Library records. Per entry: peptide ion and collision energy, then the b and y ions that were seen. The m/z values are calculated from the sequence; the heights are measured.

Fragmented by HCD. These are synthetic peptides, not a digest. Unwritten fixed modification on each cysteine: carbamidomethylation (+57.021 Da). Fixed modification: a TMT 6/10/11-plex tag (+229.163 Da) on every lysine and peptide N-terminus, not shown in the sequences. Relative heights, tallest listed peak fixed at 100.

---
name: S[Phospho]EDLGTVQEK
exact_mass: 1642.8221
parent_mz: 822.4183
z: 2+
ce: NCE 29
peak_mz: [376.276, 397.169, 505.318, 526.211, 633.377, 641.238, 732.445, 754.322, 811.344, 833.493, 890.514, 1003.599, 1011.460, 1118.625, 1139.518, 1247.668, 1268.561]
rel: [100, 41, 43, 11, 59, 84, 30, 32, 10, 21, 61, 82, 5, 18, 4, 19, 10]
ann: ["y1", "b1", "y2", "b2", "y3", "b3", "y4", "b4", "b5", "y5", "y6", "y7", "b7", "y8", "b8", "y9", "b9"]

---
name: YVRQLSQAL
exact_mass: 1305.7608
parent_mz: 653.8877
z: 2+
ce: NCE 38
peak_mz: [132.102, 203.139, 331.198, 388.734, 393.234, 418.230, 445.276, 457.775, 488.793, 492.302, 552.822, 588.340, 648.403, 776.462, 815.473, 889.546, 914.542, 976.578, 1104.636, 1175.673]
rel: [22, 20, 4, 17, 22, 3, 11, 2, 26, 18, 100, 48, 15, 3, 6, 5, 12, 8, 8, 2]
ann: ["y1", "y2", "y3", "b4++", "b1", "y4", "b5++", "y8++", "b6++", "b2", "b7++", "b8++", "b3", "b4", "y7", "b5", "y8", "b6", "b7", "b8"]

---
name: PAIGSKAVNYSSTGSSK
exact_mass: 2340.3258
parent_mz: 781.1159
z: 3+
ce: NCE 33
peak_mz: [376.276, 398.260, 463.308, 506.831, 511.344, 542.350, 550.340, 568.366, 591.884, 607.361, 648.906, 655.398, 708.409, 730.437, 773.953, 795.441, 817.469, 843.975, 867.993, 882.473, 887.491, 916.002, 940.020, 972.544, 983.536, 1008.062, 1045.536, 1159.579, 1329.685]
rel: [30, 44, 19, 35, 61, 58, 30, 18, 100, 61, 94, 7, 37, 75, 77, 52, 46, 13, 27, 69, 12, 72, 14, 28, 9, 18, 27, 35, 10]
ann: ["y1", "b2", "y2", "b6++", "b3", "b7++", "y3", "b4", "b8++", "y4", "b9++", "b5", "y5", "b10++", "b11++", "y6", "b12++", "y12++", "b13++", "y7", "y13++", "y14++", "b15++", "y15++", "b16++", "y16++", "y8", "y9", "y11"]

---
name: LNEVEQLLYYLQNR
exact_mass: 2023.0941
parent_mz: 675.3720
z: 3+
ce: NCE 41
peak_mz: [175.119, 289.162, 343.254, 417.220, 457.297, 530.305, 586.340, 685.408, 693.368, 814.451, 856.431, 942.509, 969.515, 1055.593, 1082.599, 1168.677]
rel: [22, 7, 14, 16, 17, 27, 100, 62, 44, 57, 57, 65, 29, 11, 9, 3]
ann: ["y1", "y2", "b1", "y3", "b2", "y4", "b3", "b4", "y5", "b5", "y6", "b6", "y7", "b7", "y8", "b8"]

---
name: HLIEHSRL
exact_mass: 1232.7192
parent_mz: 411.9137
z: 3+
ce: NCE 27
peak_mz: [132.102, 240.660, 256.651, 297.202, 321.172, 361.724, 367.229, 375.235, 377.714, 480.313, 512.294, 593.397, 641.337, 722.440, 754.421]
rel: [9, 14, 30, 13, 9, 13, 57, 30, 17, 100, 52, 18, 77, 15, 14]
ann: ["y1", "b2++", "y4++", "b3++", "y5++", "b4++", "b1", "y3", "y6++", "b2", "y4", "b3", "y5", "b4", "y6"]

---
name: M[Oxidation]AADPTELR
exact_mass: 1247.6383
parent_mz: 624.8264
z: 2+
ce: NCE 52
peak_mz: [175.119, 288.203, 377.206, 417.246, 448.243, 518.293, 519.280, 615.346, 634.307, 872.447]
rel: [100, 90, 4, 7, 3, 3, 2, 71, 4, 2]
ann: ["y1", "y2", "b1", "y3", "b2", "y4", "b3", "y5", "b4", "y8"]

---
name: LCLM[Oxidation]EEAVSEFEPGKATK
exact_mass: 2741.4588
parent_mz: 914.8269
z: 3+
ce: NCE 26
peak_mz: [343.254, 376.276, 477.323, 503.285, 530.350, 548.361, 594.871, 616.369, 668.405, 732.927, 763.404, 776.443, 825.977, 861.496, 892.447, 926.017, 962.640, 990.538, 1021.490, 1059.693, 1064.056, 1092.527, 1098.060, 1120.598, 1133.579, 1184.102, 1188.735, 1191.595, 1200.613, 1278.627, 1335.804, 1554.738, 1683.781]
rel: [10, 6, 6, 3, 100, 10, 10, 6, 26, 3, 6, 19, 10, 19, 6, 13, 3, 6, 10, 42, 6, 13, 10, 6, 10, 3, 6, 16, 16, 3, 3, 3, 19]
ann: ["b1", "y1", "y2", "b2", "y6++", "y3", "y7++", "b3", "y8++", "y9++", "b4", "y10++", "y11++", "y12++", "b5", "y13++", "y5", "y14++", "b6", "y6", "y15++", "b7", "b15++", "y16++", "b16++", "b17++", "y7", "b8", "y17++", "b9", "y8", "b11", "b12"]

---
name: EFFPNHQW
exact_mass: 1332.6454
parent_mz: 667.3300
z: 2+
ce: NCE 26
peak_mz: [205.097, 333.156, 359.213, 470.215, 501.256, 506.281, 565.285, 653.350, 681.310, 750.402, 864.445, 1001.504]
rel: [2, 11, 3, 8, 33, 6, 100, 30, 7, 2, 46, 38]
ann: ["y1", "y2", "b1", "y3", "b6++", "b2", "b7++", "b3", "y5", "b4", "b5", "b6"]

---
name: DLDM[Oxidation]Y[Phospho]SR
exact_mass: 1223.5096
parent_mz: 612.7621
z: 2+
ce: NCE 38
peak_mz: [175.119, 262.151, 345.197, 458.281, 505.181, 573.308, 652.216, 720.344, 767.243, 880.327, 1050.405]
rel: [32, 10, 51, 16, 11, 100, 11, 13, 3, 6, 5]
ann: ["y1", "y2", "b1", "b2", "y3", "b3", "y4", "b4", "y5", "y6", "b6"]

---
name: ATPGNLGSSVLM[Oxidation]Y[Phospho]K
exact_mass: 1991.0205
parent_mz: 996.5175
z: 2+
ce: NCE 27
peak_mz: [301.207, 376.276, 402.255, 499.308, 556.329, 619.305, 670.372, 766.341, 783.456, 795.894, 840.478, 846.417, 879.425, 927.510, 978.493, 1014.542, 1065.525, 1113.610, 1152.557, 1209.579, 1226.694, 1322.663, 1373.730, 1493.727, 1590.780, 1616.759, 1691.828]
rel: [28, 18, 100, 2, 5, 11, 12, 8, 18, 20, 6, 17, 13, 5, 28, 4, 5, 12, 7, 12, 5, 4, 4, 2, 23, 3, 3]
ann: ["b1", "y1", "b2", "b3", "b4", "y2", "b5", "y3", "b6", "y12++", "b7", "y13++", "y4", "b8", "y5", "b9", "y6", "b10", "y7", "y8", "b11", "y9", "b12", "y11", "y12", "b13", "y13"]